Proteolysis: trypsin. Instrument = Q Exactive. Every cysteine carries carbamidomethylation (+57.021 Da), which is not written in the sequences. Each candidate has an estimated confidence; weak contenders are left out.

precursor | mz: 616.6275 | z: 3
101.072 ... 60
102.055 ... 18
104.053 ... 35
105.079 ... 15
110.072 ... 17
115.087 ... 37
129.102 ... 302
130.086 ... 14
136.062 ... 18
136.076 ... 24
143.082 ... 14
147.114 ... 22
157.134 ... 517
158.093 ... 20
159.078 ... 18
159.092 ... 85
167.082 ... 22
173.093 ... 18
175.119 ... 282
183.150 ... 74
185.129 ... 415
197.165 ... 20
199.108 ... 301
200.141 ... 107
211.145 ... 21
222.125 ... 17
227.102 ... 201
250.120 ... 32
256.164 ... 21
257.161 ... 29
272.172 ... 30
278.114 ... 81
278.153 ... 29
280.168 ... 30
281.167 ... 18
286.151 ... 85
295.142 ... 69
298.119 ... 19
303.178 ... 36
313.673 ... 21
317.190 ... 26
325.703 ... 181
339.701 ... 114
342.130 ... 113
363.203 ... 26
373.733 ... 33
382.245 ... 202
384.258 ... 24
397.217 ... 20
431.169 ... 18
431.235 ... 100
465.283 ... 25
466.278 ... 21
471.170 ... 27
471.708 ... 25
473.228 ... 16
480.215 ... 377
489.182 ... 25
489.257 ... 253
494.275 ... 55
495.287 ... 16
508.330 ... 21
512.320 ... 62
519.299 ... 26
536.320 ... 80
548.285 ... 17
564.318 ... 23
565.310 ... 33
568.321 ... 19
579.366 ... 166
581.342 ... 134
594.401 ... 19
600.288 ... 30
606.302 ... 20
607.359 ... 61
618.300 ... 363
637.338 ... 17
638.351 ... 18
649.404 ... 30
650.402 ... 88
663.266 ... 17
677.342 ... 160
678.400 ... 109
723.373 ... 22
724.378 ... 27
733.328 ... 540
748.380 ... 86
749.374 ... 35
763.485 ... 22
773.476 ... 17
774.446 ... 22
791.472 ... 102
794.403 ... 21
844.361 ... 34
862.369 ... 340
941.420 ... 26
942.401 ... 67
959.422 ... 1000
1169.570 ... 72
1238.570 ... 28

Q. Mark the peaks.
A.
mz,ion
175.119,y1
303.178,y2
489.257,y3
618.300,y4
733.328,y5
862.369,y6
959.422,y7
480.215,y7 2+
1169.570,y9
185.129,b2
256.164,b3
384.258,b4
512.320,b5
158.093,y1-NH3
286.151,y2-NH3
600.288,y4-H2O
844.361,y6-H2O
941.420,y7-H2O
942.401,y7-NH3
1238.570,y10-H3PO4
581.342,b6-H3PO4
678.400,b7-H3PO4
339.701,b7-H3PO4 2+
791.472,b8-H3PO4
157.134,a2
115.087,internal AA-CO
143.082,internal AA
183.150,internal PL-CO
199.108,internal PE-CO
200.141,internal AK
211.145,internal PL
227.102,internal PE
257.161,internal KQ
342.130,internal PED
471.170,internal PEDE
101.072,immonium Q
102.055,immonium E
159.092,immonium W

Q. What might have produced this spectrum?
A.
- LAAKQS(+79.97)PLPEDEWQR, 99%

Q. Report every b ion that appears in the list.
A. b2, b3, b4 and b5.